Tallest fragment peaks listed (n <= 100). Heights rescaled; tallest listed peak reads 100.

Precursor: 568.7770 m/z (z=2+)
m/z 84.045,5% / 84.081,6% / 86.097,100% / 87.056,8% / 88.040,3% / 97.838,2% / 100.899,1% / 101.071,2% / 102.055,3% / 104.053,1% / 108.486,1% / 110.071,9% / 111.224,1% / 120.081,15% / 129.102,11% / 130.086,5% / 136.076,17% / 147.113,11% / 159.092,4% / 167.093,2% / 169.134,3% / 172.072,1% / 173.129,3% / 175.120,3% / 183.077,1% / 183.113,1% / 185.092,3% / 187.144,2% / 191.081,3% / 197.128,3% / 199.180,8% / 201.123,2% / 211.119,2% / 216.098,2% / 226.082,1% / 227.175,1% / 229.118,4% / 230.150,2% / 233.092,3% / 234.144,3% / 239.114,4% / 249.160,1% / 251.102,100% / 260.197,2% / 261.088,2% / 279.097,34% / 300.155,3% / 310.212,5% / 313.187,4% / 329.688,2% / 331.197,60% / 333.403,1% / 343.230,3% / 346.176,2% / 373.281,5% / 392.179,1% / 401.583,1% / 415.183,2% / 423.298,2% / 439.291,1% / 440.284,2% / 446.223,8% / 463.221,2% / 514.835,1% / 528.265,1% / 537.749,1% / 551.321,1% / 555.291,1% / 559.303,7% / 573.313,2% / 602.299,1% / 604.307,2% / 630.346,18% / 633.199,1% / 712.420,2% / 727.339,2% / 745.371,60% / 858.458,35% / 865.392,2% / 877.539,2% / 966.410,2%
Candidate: DYIDALDPSK
Match probability: 0.99
Modified residues: none
Mass error: -0.2 ppm
Explained intensity: 77%
Bonds covered: 8 of 9
Measured neutral mass: 1135.539 Da
Order not fixed by the main ion series: D1-Y2
Peak labels: immonium L/I at 86.097 | a(2) at 251.102 | y(3) at 331.197 | y(7) at 745.371 | y(8) at 858.458 | b(2) at 279.097 | y(6) at 630.346 | immonium Y at 136.076 | y(1) at 147.113 | y(1)-18 at 129.102 | y(4) at 446.223 | y(5) at 559.303 | immonium K-17 at 84.081 | y(1)-17 at 130.086 | y(3)-18 at 313.187 | internal-ID at 229.118 | y(2) at 234.144 | internal-IDA at 300.155 | internal-PS at 185.092 | a(1) at 88.040 | internal-ID-28 at 201.123 | b(2)-18 at 261.088 | internal-YIDA at 463.221 | internal-DALD at 415.183 | b(3) at 392.179

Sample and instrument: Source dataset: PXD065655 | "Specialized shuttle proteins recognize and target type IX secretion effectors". Sample species: Flavobacterium johnsoniae. The enzyme used for digestion was trypsin. The mass spectrometer was Q Exactive Plus. These are deconvoluted peaks, so an ion of higher charge, the precursor included, can appear at its 1+ m/z.